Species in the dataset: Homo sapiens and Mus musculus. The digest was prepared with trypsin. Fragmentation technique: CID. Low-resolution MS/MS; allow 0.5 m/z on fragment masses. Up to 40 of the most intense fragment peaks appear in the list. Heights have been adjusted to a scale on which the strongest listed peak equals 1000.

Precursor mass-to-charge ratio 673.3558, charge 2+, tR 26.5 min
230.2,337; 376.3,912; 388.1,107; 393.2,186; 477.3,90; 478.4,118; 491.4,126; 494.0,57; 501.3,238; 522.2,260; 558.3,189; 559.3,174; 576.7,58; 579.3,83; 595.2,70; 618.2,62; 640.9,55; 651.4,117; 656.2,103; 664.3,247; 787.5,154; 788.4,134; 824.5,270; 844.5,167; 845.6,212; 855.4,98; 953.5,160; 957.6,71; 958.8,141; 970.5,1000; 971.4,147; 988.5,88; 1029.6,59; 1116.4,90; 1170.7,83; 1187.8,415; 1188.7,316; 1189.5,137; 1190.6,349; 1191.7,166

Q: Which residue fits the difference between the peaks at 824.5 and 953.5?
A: Measured gap 129.0 versus residue mass 129.0: a match to glutamate (E).

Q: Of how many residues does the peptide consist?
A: Length: 7 residues.

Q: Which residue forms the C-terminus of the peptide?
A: K, that is, lysine.

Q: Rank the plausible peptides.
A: [TMT6plex]-YEGFEDK[TMT6plex], 98%

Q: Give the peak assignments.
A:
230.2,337 ?; 376.3,912 y1+; 388.1,107 ?; 393.2,186 b1+; 477.3,90 y6++; 478.4,118 ?; 491.4,126 y2+; 494.0,57 ?; 501.3,238 ?; 522.2,260 b2+; 558.3,189 ?; 559.3,174 ?; 576.7,58 ?; 579.3,83 b3+; 595.2,70 ?; 618.2,62 ?; 640.9,55 ?; 651.4,117 ?; 656.2,103 ?; 664.3,247 prec-H2O++; 787.5,154 ?; 788.4,134 ?; 824.5,270 y5+; 844.5,167 ?; 845.6,212 ?; 855.4,98 b5+; 953.5,160 y6+; 957.6,71 ?; 958.8,141 ?; 970.5,1000 b6+; 971.4,147 b6+ 13C; 988.5,88 ?; 1029.6,59 ?; 1116.4,90 ?; 1170.7,83 ?; 1187.8,415 ?; 1188.7,316 ?; 1189.5,137 ?; 1190.6,349 ?; 1191.7,166 ?

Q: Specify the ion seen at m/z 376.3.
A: It is y1+ at m/z 376.3: the last residue (K), charge 1+.